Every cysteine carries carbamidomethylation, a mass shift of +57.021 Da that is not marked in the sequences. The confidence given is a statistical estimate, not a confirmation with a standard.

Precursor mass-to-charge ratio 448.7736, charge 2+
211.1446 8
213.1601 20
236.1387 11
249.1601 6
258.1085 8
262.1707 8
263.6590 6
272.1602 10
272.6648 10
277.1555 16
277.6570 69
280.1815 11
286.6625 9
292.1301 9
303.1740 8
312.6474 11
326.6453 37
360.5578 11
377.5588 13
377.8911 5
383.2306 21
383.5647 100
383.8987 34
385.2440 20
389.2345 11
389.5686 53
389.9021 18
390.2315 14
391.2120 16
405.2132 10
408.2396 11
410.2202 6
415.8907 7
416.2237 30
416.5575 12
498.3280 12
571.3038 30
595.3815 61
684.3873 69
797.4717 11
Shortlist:
- VIIYQEK[Label:2H(4)]	99%
Mods: a SILAC label on K7 | Molecular formula: C42H65[2H]4N9O12 | Backbone bonds with an ion: 5 of 6 | Source protein: Poly(U)-binding-splicing factor PUF60 (PUF60, Q9UHX1) | Residues: 496-502 | Species: Homo sapiens | Residues the ladder does not order: E6-K7
Peak labels:
ion	m/z
b2	213.1601
y2-H2O	262.1707
y2	280.1815
y3-H2O	390.2315
y3-NH3	391.2120
int(IYQ)	405.2132
y3	408.2396
y4	571.3038
y5	684.3873
y6	797.4717

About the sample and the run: This one is from Homo sapiens. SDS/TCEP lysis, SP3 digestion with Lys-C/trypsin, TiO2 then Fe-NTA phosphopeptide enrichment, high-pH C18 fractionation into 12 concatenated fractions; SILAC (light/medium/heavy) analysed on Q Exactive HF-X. Sample details: strain: Jurkat (CD22BBz CAR clone) co-incubated with NALM6; material: cells; time: 15 min co-incubation; extract: phosphopeptides (TiO2 and Fe-NTA enrichment); fraction: high pH fraction 6. The proteins underwent trypsin digestion. Setup: Q Exactive HF-X, HCD.